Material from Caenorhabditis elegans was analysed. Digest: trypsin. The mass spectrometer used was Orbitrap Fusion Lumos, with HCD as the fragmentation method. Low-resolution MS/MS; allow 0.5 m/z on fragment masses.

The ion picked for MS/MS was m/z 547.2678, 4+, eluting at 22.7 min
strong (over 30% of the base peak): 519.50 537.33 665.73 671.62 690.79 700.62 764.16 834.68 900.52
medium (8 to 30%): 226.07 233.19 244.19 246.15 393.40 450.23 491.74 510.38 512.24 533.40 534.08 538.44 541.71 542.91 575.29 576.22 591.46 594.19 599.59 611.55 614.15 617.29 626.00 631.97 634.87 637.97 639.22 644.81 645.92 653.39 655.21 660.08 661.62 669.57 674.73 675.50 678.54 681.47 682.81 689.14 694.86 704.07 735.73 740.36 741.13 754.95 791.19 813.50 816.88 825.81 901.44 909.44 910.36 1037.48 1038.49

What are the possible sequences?
SSTDKSTGNSALHSLYSGFAR
How sure: confident, 99%

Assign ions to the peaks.
700.62 is y6+ or y20+++; 671.62 is y19+++ or b20+++; 764.16 is b8+; 834.68 is y16++; 537.33 is y5+; 900.52 is y8+; 576.22 is y10++; 655.21 is y12++; 450.23 is y4+; 791.19 is y15++; 813.50 is y7+; 611.55 is y11++; 1037.48 is y9+; 901.44 is y8+ iso1; 575.29 is b12++; 393.40 is y3+; 740.36 is y14++; 246.15 is y2+

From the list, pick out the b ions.
b8 and b12.

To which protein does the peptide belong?
Aggrecan core protein (CELE_T23E7.2, Q8MXJ1), residues 882 to 902.